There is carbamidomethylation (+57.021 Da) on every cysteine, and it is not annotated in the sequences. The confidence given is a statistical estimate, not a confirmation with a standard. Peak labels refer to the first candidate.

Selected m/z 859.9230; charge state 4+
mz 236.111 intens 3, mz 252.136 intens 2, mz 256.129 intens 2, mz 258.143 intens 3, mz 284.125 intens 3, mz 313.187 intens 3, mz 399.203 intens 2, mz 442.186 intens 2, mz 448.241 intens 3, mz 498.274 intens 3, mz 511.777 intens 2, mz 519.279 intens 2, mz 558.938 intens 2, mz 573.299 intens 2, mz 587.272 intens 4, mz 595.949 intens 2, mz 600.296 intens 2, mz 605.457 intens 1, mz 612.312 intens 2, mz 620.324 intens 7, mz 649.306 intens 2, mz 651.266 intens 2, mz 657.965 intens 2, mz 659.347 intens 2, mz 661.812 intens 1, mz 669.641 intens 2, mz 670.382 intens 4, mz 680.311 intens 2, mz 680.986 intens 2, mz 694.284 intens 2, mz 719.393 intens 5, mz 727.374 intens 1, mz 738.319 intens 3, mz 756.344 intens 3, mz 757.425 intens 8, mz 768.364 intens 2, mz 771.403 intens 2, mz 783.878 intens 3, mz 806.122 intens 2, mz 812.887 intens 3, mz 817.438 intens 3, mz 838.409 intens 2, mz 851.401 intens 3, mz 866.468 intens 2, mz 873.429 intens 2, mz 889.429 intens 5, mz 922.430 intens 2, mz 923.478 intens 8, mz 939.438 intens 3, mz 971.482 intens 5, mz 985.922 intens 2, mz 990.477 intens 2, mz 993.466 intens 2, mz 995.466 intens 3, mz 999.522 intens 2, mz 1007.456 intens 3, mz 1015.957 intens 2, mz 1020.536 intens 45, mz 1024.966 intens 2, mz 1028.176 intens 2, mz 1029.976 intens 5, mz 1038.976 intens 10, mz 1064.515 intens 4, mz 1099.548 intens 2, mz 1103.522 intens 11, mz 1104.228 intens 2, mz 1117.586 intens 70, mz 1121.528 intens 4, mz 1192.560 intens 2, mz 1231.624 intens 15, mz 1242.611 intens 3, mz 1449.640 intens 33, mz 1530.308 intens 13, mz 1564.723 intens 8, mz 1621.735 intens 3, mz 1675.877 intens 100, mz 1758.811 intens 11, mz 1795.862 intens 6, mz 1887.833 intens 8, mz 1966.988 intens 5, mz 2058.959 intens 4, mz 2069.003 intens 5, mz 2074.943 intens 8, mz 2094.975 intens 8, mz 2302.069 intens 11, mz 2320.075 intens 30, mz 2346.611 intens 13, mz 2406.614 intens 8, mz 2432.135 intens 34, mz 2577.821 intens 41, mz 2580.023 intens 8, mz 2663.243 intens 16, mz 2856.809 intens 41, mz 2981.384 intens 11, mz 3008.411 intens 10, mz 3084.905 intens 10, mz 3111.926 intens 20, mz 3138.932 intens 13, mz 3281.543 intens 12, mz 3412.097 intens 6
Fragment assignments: 252.136 (int PPG); 258.143 (y2-H2O); 284.125 (int PGE); 313.187 (b3); 399.203 (int PPGF); 448.241 (y4); 498.274 (int PPGFV); 519.279 (y5); 573.299 (int PGFVTA); 620.324 (y6); 670.382 (b6); 719.393 (y7); 757.425 (b7); 851.401 (b17-NH3^2); 866.468 (y8); 923.478 (y9); 1020.536 (y10); 1103.522 (b22^2); 1117.586 (y11); 1231.624 (y12); 1564.723 (b15); 1621.735 (b16); 1758.811 (b18-NH3); 1887.833 (b19-NH3); 2074.943 (b21-H2O); 2302.069 (b23-H2O); 2320.075 (b23); 2663.243 (y27-NH3)
Suggested sequence: KPSPFLSPSGDHEANGPGETSLNPPGFVTATAEK
Conf.: fairly high, 90%
Theoretical neutral mass: 3435.6583 Da | Matched intensity: 36% | Bonds covered: 14 of 33 | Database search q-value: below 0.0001 | Observed mass: 3435.663 Da

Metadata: Biological source: Rattus norvegicus. Digestion was done with trypsin. MS used: Q Exactive.